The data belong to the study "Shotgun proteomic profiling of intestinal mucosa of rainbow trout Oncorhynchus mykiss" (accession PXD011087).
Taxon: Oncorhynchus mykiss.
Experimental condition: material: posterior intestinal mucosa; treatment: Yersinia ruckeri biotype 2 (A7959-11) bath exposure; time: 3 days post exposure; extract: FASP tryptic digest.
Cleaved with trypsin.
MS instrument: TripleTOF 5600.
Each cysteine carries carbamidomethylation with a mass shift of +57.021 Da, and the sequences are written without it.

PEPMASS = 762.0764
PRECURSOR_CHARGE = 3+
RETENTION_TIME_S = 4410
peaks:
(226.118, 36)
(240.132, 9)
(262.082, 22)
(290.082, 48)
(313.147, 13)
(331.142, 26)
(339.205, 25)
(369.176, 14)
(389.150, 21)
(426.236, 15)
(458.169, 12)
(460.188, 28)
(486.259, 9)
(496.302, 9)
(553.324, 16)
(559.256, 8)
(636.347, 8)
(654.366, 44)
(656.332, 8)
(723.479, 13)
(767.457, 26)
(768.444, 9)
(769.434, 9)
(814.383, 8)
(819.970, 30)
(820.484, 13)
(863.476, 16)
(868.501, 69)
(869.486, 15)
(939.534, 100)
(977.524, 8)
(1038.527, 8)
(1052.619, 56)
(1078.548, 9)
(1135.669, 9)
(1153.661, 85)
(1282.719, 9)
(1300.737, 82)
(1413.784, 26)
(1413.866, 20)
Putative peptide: AVCEVSPQLFTIATLTGHAIR
Conf.: very high, 99%
Mods: only the fixed ones
Mass error: +1.2 ppm
Cleavages seen: 13 of 20
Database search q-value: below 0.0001
Residues whose order the peaks leave open: A1-C3, P7-L9, H18-R21
Explained peaks:
- y9, 939.534
- y11, 1153.661
- y12, 1300.737
- y8, 868.501
- y10, 1052.619
- internal CE, 290.082
- y6, 654.366
- internal PQ, 226.118
- y15^2, 819.970
- b4, 460.188
- b3, 331.142
- y7, 767.457
- internal PQL, 339.205
- internal VCE, 389.150
- y5, 553.324
- y16^2, 863.476
- y8-NH3^2, 426.236
- y12-H2O, 1282.719
- y4, 496.302
- y11-H2O, 1135.669
- b5, 559.256
- y18^2, 977.524
- y6-H2O, 636.347